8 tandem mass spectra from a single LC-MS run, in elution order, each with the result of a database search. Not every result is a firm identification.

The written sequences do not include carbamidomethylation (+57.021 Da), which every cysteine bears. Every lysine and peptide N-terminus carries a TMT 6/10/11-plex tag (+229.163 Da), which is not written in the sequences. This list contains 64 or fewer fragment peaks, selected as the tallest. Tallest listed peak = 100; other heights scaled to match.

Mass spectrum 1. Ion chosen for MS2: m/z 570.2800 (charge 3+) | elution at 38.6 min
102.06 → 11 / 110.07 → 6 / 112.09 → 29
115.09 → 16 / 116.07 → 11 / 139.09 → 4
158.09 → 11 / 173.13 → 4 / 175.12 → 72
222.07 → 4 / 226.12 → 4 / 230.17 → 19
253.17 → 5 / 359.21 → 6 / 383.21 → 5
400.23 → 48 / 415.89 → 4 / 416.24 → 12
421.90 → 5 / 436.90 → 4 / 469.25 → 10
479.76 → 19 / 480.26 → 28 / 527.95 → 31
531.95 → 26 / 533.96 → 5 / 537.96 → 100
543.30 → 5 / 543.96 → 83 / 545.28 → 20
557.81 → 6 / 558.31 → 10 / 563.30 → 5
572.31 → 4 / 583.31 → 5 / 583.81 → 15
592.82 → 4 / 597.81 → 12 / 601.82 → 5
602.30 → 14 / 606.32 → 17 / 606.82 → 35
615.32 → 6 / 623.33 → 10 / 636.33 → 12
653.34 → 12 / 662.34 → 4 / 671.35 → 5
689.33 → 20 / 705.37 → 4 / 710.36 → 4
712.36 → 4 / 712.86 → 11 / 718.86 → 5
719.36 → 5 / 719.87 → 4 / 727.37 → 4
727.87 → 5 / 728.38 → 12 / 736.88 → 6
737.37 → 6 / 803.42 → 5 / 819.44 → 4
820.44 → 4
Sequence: EGEGSLRPSS[Phospho]PQR - almost certain, 98%
Elemental formula: C64[13C]4H115N21[15N]O27P
Backbone bonds with an ion: 8 of 12
Order not fixed by the main ion series: L6-R7, P8-S10, P11-Q12
Identified fragments:
102.06 → 11 imm. E / 110.07 → 6 ? / 112.09 → 29 imm. R-NH3
115.09 → 16 ? / 116.07 → 11 ? / 139.09 → 4 ?
158.09 → 11 y1-NH3 / 173.13 → 4 ? / 175.12 → 72 y1
222.07 → 4 ? / 226.12 → 4 ? / 230.17 → 19 cleaved tag
253.17 → 5 ? / 359.21 → 6 b1 / 383.21 → 5 y3-NH3
400.23 → 48 y3 / 415.89 → 4 ? / 416.24 → 12 b2
421.90 → 5 ? / 436.90 → 4 ? / 469.25 → 10 y4-H3PO4
479.76 → 19 b7++ / 480.26 → 28 ? / 527.95 → 31 ?
531.95 → 26 ? / 533.96 → 5 ? / 537.96 → 100 ?
543.30 → 5 ? / 543.96 → 83 ? / 545.28 → 20 b3
557.81 → 6 ? / 558.31 → 10 ? / 563.30 → 5 ?
572.31 → 4 ? / 583.31 → 5 ? / 583.81 → 15 ?
592.82 → 4 ? / 597.81 → 12 ? / 601.82 → 5 ?
602.30 → 14 b4 / 606.32 → 17 b10-H3PO4++ / 606.82 → 35 ?
615.32 → 6 ? / 623.33 → 10 ? / 636.33 → 12 ?
653.34 → 12 y6-H3PO4 / 662.34 → 4 ? / 671.35 → 5 ?
689.33 → 20 b5 / 705.37 → 4 ? / 710.36 → 4 ?
712.36 → 4 ? / 712.86 → 11 ? / 718.86 → 5 ?
719.36 → 5 ? / 719.87 → 4 ? / 727.37 → 4 ?
727.87 → 5 ? / 728.38 → 12 ? / 736.88 → 6 ?
737.37 → 6 ? / 803.42 → 5 ? / 819.44 → 4 ?
820.44 → 4 ?

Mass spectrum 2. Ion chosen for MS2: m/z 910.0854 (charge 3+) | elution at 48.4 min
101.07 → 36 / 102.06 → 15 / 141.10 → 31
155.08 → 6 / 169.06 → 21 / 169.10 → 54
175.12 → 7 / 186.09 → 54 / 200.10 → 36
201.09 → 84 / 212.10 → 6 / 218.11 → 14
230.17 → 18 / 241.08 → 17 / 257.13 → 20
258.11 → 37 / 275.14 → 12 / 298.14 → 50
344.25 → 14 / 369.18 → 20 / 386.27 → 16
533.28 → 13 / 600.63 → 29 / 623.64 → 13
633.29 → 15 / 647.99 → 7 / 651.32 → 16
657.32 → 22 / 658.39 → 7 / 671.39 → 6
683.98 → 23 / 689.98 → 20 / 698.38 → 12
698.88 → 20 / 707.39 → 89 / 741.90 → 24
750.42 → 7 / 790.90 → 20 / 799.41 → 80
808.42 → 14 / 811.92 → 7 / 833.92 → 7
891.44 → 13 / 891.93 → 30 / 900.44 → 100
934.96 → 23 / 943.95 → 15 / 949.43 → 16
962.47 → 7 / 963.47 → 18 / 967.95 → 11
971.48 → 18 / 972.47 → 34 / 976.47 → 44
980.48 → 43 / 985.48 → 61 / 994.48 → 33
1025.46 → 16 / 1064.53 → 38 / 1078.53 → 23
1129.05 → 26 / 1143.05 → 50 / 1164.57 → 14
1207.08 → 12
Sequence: RVAEGTVERADS[Phospho]DSDSTPAEAGQA - more likely than not, 70%; RVAEGT[Phospho]VERADSDSDSTPAEAGQA - less likely, 25%
Identified fragments for the first candidate:
101.07 → 36 imm. Q / 102.06 → 15 imm. E / 141.10 → 31 int PA-CO
155.08 → 6 ? / 169.06 → 21 ? / 169.10 → 54 int PA
175.12 → 7 ? / 186.09 → 54 int GQ / 200.10 → 36 y2-H2O
201.09 → 84 y2-NH3 / 212.10 → 6 ? / 218.11 → 14 y2
230.17 → 18 cleaved tag / 241.08 → 17 ? / 257.13 → 20 y3-H2O
258.11 → 37 y3-NH3 / 275.14 → 12 y3 / 298.14 → 50 int PAE
344.25 → 14 ? / 369.18 → 20 int PAEA / 386.27 → 16 b1
533.28 → 13 ? / 600.63 → 29 ? / 623.64 → 13 ?
633.29 → 15 ? / 647.99 → 7 ? / 651.32 → 16 ?
657.32 → 22 ? / 658.39 → 7 ? / 671.39 → 6 ?
683.98 → 23 ? / 689.98 → 20 ? / 698.38 → 12 b11-H2O++
698.88 → 20 b11-NH3++ / 707.39 → 89 b11++ / 741.90 → 24 b12-H3PO4++
750.42 → 7 ? / 790.90 → 20 b12++ / 799.41 → 80 b13-H3PO4++
808.42 → 14 ? / 811.92 → 7 ? / 833.92 → 7 ?
891.44 → 13 ? / 891.93 → 30 b14++ / 900.44 → 100 b15-H3PO4++
934.96 → 23 ? / 943.95 → 15 b16-H3PO4++ / 949.43 → 16 b15++
962.47 → 7 ? / 963.47 → 18 ? / 967.95 → 11 ?
971.48 → 18 ? / 972.47 → 34 ? / 976.47 → 44 ?
980.48 → 43 ? / 985.48 → 61 ? / 994.48 → 33 b17-H3PO4++
1025.46 → 16 ? / 1064.53 → 38 ? / 1078.53 → 23 b19-H3PO4++
1129.05 → 26 ? / 1143.05 → 50 b20-H3PO4++ / 1164.57 → 14 ?
1207.08 → 12 b22-H3PO4++

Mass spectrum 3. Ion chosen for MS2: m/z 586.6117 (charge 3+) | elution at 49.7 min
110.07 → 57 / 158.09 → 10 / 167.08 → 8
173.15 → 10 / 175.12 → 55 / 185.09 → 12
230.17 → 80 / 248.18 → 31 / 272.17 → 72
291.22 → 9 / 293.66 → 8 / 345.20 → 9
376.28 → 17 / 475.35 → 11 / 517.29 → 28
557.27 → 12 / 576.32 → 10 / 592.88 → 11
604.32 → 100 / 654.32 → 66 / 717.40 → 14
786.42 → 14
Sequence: DTASLSTTPSES[Phospho]PR - highly likely, 90%; DTASLSTTPS[Phospho]ESPR - less likely, 10%
Elemental formula: C66[13C]4H118N18[15N]O31P
Backbone bonds with an ion: 6 of 13
Order not fixed by the main ion series: T2-A3, S6-S12
Identified fragments for the first candidate:
110.07 → 57 ? / 158.09 → 10 y1-NH3 / 167.08 → 8 int PS-H2O
173.15 → 10 ? / 175.12 → 55 y1 / 185.09 → 12 int PS
230.17 → 80 cleaved tag / 248.18 → 31 ? / 272.17 → 72 y2
291.22 → 9 ? / 293.66 → 8 ? / 345.20 → 9 b1
376.28 → 17 ? / 475.35 → 11 ? / 517.29 → 28 b3
557.27 → 12 y5-H3PO4 / 576.32 → 10 a4 / 592.88 → 11 ?
604.32 → 100 b4 / 654.32 → 66 y6-H3PO4 / 717.40 → 14 b5
786.42 → 14 b6-H2O

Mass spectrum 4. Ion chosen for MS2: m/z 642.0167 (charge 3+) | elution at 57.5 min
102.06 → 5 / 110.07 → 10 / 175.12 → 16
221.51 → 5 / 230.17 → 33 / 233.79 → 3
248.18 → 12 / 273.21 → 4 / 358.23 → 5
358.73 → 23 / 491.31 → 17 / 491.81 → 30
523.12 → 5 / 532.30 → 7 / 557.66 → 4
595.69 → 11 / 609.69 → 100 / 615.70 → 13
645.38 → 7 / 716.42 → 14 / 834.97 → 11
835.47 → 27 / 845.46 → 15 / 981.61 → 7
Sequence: QSSLAEPVS[Phospho]PSKR - highly likely, 95%; QSSLAEPVSPS[Phospho]KR - less likely, 5%
Elemental formula: C74[13C]8H141N20[15N]2O28P
Backbone bonds with an ion: 7 of 12
Order not fixed by the main ion series: P7-S9, P10-K12
Identified fragments for the first candidate:
102.06 → 5 imm. E / 110.07 → 10 ? / 175.12 → 16 y1
221.51 → 5 ? / 230.17 → 33 cleaved tag / 233.79 → 3 ?
248.18 → 12 ? / 273.21 → 4 ? / 358.23 → 5 b1
358.73 → 23 y4++ / 491.31 → 17 y7-H3PO4++ / 491.81 → 30 ?
523.12 → 5 ? / 532.30 → 7 b3 / 557.66 → 4 ?
595.69 → 11 ? / 609.69 → 100 ? / 615.70 → 13 ?
645.38 → 7 b4 / 716.42 → 14 b5 / 834.97 → 11 ?
835.47 → 27 ? / 845.46 → 15 b6 / 981.61 → 7 y7-H3PO4

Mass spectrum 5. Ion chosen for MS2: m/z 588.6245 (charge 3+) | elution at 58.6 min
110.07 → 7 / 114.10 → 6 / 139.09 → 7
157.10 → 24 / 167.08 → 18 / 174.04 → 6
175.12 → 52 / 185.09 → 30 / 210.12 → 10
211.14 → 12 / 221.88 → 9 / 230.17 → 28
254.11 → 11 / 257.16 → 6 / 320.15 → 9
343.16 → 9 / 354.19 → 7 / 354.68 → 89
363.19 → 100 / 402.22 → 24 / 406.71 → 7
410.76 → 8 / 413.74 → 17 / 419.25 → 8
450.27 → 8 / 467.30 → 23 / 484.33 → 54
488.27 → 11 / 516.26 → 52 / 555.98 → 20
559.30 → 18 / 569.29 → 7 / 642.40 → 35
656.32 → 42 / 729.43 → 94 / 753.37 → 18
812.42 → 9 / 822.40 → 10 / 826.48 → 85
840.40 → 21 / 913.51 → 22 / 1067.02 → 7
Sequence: GDNAS[Phospho]PSPSGTPLVR - almost certain, 98%
Elemental formula: C68[13C]4H120N20[15N]O28P
Backbone bonds with an ion: 8 of 14
Order not fixed by the main ion series: G1-D2, A4-P6, G10-T11, P12-V14
Identified fragments:
110.07 → 7 ? / 114.10 → 6 ? / 139.09 → 7 ?
157.10 → 24 int PS-CO / 167.08 → 18 int PS-H2O / 174.04 → 6 ?
175.12 → 52 y1 / 185.09 → 30 int PS / 210.12 → 10 ?
211.14 → 12 int PL / 221.88 → 9 ? / 230.17 → 28 cleaved tag
254.11 → 11 ? / 257.16 → 6 y2-NH3 / 320.15 → 9 ?
343.16 → 9 int PSGT / 354.19 → 7 ? / 354.68 → 89 ?
363.19 → 100 ? / 402.22 → 24 b2 / 406.71 → 7 ?
410.76 → 8 ? / 413.74 → 17 y8++ / 419.25 → 8 ?
450.27 → 8 ? / 467.30 → 23 y4-NH3 / 484.33 → 54 y4
488.27 → 11 a3 / 516.26 → 52 b3 / 555.98 → 20 ?
559.30 → 18 ? / 569.29 → 7 b4-H2O / 642.40 → 35 y6
656.32 → 42 b5-H3PO4 / 729.43 → 94 y7 / 753.37 → 18 b6-H3PO4
812.42 → 9 ? / 822.40 → 10 ? / 826.48 → 85 y8
840.40 → 21 b7-H3PO4 / 913.51 → 22 y9 / 1067.02 → 7 ?

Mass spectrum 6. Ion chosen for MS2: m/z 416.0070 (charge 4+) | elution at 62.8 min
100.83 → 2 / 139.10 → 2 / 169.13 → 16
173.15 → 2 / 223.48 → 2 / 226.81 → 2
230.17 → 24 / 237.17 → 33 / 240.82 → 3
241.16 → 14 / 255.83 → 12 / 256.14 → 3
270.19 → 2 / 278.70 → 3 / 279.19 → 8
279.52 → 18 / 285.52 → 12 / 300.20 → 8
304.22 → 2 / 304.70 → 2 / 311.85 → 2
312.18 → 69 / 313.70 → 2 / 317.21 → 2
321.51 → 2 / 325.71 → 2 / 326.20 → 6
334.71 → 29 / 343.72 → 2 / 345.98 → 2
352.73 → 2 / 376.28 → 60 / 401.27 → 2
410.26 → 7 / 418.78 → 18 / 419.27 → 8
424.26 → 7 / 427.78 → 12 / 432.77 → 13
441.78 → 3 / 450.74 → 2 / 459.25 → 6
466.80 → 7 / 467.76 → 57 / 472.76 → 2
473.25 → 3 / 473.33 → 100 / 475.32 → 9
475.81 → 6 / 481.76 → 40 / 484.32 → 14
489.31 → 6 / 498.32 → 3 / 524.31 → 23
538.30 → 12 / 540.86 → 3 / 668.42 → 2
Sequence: GRRS[Phospho]PVLLPK - almost certain, 99%
Elemental formula: C66[13C]8H132N19[15N]2O19P
Backbone bonds with an ion: 6 of 9
Order not fixed by the main ion series: G1-R3, P5-V6
Identified fragments:
100.83 → 2 ? / 139.10 → 2 ? / 169.13 → 16 ?
173.15 → 2 ? / 223.48 → 2 ? / 226.81 → 2 ?
230.17 → 24 cleaved tag / 237.17 → 33 y2++ / 240.82 → 3 ?
241.16 → 14 ? / 255.83 → 12 ? / 256.14 → 3 b4+++
270.19 → 2 ? / 278.70 → 3 ? / 279.19 → 8 ?
279.52 → 18 ? / 285.52 → 12 ? / 300.20 → 8 b3++
304.22 → 2 ? / 304.70 → 2 ? / 311.85 → 2 ?
312.18 → 69 ? / 313.70 → 2 ? / 317.21 → 2 ?
321.51 → 2 b6+++ / 325.71 → 2 ? / 326.20 → 6 ?
334.71 → 29 b4-H3PO4++ / 343.72 → 2 ? / 345.98 → 2 ?
352.73 → 2 ? / 376.28 → 60 y1 / 401.27 → 2 ?
410.26 → 7 ? / 418.78 → 18 ? / 419.27 → 8 ?
424.26 → 7 ? / 427.78 → 12 ? / 432.77 → 13 b6-H3PO4++
441.78 → 3 ? / 450.74 → 2 ? / 459.25 → 6 ?
466.80 → 7 ? / 467.76 → 57 ? / 472.76 → 2 b6-H2O++
473.25 → 3 b6-NH3++ / 473.33 → 100 y2 / 475.32 → 9 ?
475.81 → 6 ? / 481.76 → 40 b6++ / 484.32 → 14 ?
489.31 → 6 b7-H3PO4++ / 498.32 → 3 ? / 524.31 → 23 ?
538.30 → 12 b7++ / 540.86 → 3 ? / 668.42 → 2 b4-H3PO4

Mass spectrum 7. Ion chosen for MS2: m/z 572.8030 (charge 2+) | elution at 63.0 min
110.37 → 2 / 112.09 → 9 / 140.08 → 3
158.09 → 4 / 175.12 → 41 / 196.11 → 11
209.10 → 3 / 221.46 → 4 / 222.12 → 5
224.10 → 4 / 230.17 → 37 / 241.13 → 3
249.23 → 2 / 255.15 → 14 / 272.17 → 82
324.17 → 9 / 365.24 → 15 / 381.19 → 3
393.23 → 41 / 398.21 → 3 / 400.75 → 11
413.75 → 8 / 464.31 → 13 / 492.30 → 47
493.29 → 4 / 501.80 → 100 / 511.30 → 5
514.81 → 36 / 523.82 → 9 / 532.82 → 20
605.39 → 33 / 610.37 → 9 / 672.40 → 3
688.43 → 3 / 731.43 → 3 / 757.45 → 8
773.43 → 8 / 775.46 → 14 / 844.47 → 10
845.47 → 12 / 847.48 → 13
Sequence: YVLTS[Phospho]PR - highly likely, 95%; YVLT[Phospho]SPR - less likely, 5%
Elemental formula: C46[13C]4H83N11[15N]O16P
Backbone bonds with an ion: 5 of 6
Order not fixed by the main ion series: T4-S5
Identified fragments for the first candidate:
110.37 → 2 ? / 112.09 → 9 imm. R-NH3 / 140.08 → 3 ?
158.09 → 4 y1-NH3 / 175.12 → 41 y1 / 196.11 → 11 ?
209.10 → 3 ? / 221.46 → 4 ? / 222.12 → 5 ?
224.10 → 4 ? / 230.17 → 37 cleaved tag / 241.13 → 3 ?
249.23 → 2 ? / 255.15 → 14 y2-NH3 / 272.17 → 82 y2
324.17 → 9 ? / 365.24 → 15 a1 / 381.19 → 3 ?
393.23 → 41 b1 / 398.21 → 3 ? / 400.75 → 11 ?
413.75 → 8 ? / 464.31 → 13 a2 / 492.30 → 47 b2
493.29 → 4 ? / 501.80 → 100 ? / 511.30 → 5 ?
514.81 → 36 ? / 523.82 → 9 prec-H3PO4++ / 532.82 → 20 ?
605.39 → 33 b3 / 610.37 → 9 ? / 672.40 → 3 ?
688.43 → 3 b4-H2O / 731.43 → 3 ? / 757.45 → 8 ?
773.43 → 8 ? / 775.46 → 14 b5-H3PO4 / 844.47 → 10 ?
845.47 → 12 ? / 847.48 → 13 ?

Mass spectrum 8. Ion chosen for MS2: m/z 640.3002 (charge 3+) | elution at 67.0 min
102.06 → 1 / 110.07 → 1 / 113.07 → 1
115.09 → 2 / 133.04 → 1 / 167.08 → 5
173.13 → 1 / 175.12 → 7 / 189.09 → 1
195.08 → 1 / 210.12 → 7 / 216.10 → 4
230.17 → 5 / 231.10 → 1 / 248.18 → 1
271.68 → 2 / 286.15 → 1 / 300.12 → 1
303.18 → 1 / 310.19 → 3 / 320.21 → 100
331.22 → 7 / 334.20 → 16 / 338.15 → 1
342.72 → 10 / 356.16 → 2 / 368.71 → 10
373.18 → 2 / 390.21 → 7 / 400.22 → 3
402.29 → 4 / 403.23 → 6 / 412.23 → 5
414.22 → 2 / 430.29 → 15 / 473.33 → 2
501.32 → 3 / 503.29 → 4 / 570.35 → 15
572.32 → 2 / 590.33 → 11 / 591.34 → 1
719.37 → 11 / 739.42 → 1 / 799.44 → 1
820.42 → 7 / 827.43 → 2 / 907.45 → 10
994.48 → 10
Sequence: TVAS[Phospho]PCSSTESLSQR - almost certain, 99%
Elemental formula: C71[13C]4H129N21[15N]O32PS
Backbone bonds with an ion: 12 of 14
Order not fixed by the main ion series: S4-C6
Identified fragments:
102.06 → 1 imm. E / 110.07 → 1 ? / 113.07 → 1 ?
115.09 → 2 ? / 133.04 → 1 imm. C(cam) / 167.08 → 5 ?
173.13 → 1 ? / 175.12 → 7 y1 / 189.09 → 1 ?
195.08 → 1 ? / 210.12 → 7 ? / 216.10 → 4 ?
230.17 → 5 cleaved tag / 231.10 → 1 ? / 248.18 → 1 ?
271.68 → 2 ? / 286.15 → 1 y2-NH3 / 300.12 → 1 ?
303.18 → 1 y2 / 310.19 → 3 ? / 320.21 → 100 ?
331.22 → 7 b1 / 334.20 → 16 ? / 338.15 → 1 ?
342.72 → 10 ? / 356.16 → 2 ? / 368.71 → 10 ?
373.18 → 2 y3-NH3 / 390.21 → 7 y3 / 400.22 → 3 ?
402.29 → 4 a2 / 403.23 → 6 ? / 412.23 → 5 ?
414.22 → 2 ? / 430.29 → 15 b2 / 473.33 → 2 a3
501.32 → 3 b3 / 503.29 → 4 y4 / 570.35 → 15 b4-H3PO4
572.32 → 2 y5-H2O / 590.33 → 11 y5 / 591.34 → 1 ?
719.37 → 11 y6 / 739.42 → 1 ? / 799.44 → 1 ?
820.42 → 7 y7 / 827.43 → 2 b6-H3PO4 / 907.45 → 10 y8
994.48 → 10 y9

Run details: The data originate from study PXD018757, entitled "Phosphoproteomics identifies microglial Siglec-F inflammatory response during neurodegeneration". The sample analysed here came from Mus musculus. Recorded for this sample: method: TMT labelled, phosphopeptide enrichment, LC-MS/MS. The protease here was trypsin. Method used for fragmentation: HCD.